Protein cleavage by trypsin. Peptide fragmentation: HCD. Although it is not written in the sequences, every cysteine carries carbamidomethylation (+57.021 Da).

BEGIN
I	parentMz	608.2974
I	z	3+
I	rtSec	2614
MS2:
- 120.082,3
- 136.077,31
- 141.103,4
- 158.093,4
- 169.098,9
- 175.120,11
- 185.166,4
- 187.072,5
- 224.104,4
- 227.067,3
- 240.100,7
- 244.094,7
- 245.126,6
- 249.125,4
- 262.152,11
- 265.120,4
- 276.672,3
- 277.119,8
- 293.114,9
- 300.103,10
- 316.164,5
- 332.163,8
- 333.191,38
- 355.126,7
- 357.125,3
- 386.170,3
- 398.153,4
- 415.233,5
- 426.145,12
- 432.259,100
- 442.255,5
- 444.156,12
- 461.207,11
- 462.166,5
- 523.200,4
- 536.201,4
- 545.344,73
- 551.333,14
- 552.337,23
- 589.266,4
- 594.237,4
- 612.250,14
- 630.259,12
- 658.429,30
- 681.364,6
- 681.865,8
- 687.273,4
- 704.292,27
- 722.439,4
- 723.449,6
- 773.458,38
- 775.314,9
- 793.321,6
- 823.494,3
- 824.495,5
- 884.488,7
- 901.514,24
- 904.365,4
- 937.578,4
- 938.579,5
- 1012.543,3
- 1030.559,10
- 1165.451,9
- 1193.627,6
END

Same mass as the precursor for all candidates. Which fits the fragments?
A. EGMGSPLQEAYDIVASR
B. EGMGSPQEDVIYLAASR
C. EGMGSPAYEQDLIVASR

C, that is, EGMGSPAYEQDLIVASR. The matched b and y ions number 8 for A, 7 for B and 16 for C.

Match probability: 0.99
Ions assigned: y1 at 175.120; y2 at 262.152; y3 at 333.191; y4 at 432.259; y5 at 545.344; y6 at 658.429; y7 at 773.458; y8 at 901.514; y9 at 1030.559; y10 at 1193.627; y12 2+ at 681.364; b2 at 187.072; b5 at 462.166; b7 at 630.259; b8 at 793.321; b11 at 1165.451; y1-NH3 at 158.093; y2-NH3 at 245.126; y3-NH3 at 316.164; y4-NH3 at 415.233; y8-NH3 at 884.488; y8-H2O 2+ at 442.255; y9-H2O at 1012.543; b3-H2O at 300.103; b4-H2O at 357.125; b5-H2O at 444.156; b7-H2O at 612.250; b8-H2O at 775.314; b9-H2O at 904.365; internal PA-CO at 141.103; internal PA at 169.098; internal QD at 244.094; internal YE-CO at 265.120; internal YE at 293.114; internal PAY at 332.163; internal PAYE at 461.207; internal YEQD at 536.201; internal PAYEQ at 589.266; internal PAYEQD at 704.292; Y immonium at 136.077; y12 2+ isotope at 681.865